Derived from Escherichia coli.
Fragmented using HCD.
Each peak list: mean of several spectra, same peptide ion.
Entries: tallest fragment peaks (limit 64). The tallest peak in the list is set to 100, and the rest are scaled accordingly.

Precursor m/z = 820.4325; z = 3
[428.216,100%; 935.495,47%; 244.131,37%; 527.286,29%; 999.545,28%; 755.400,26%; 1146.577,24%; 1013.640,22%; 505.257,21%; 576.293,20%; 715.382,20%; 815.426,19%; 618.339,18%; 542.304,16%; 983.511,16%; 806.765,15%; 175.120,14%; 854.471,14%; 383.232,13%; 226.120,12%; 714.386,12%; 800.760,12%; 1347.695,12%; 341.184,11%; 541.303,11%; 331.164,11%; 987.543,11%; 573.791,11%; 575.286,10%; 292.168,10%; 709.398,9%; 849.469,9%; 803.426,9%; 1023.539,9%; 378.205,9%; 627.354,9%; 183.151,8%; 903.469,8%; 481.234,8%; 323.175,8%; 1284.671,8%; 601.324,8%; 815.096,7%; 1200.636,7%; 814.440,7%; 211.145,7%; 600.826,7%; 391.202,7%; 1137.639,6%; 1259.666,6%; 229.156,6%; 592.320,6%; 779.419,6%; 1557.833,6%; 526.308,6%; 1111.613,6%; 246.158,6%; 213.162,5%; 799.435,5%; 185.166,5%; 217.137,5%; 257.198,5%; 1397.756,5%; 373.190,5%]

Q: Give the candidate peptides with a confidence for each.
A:
1. KKANQFDAPISIYEVHLGSWR	0.99

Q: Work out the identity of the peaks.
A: 175.120 -> y1, 257.198 -> b2, 378.205 -> y6++, 505.257 -> y4, 573.791 -> y9++, 592.320 -> b11-NH3++, 600.826 -> b11++, 601.324 -> b11++ isotope, 618.339 -> y5, 755.400 -> y6, 803.426 -> b14++, 814.440 -> y14++, 854.471 -> y7, 903.469 -> b8, 983.511 -> y8, 1146.577 -> y9, 1200.636 -> b11, 1259.666 -> y10

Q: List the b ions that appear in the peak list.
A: b2, b8, b11 and b14.

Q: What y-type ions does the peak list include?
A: y1, y4, y5, y6, y7, y8, y9, y10 and y14.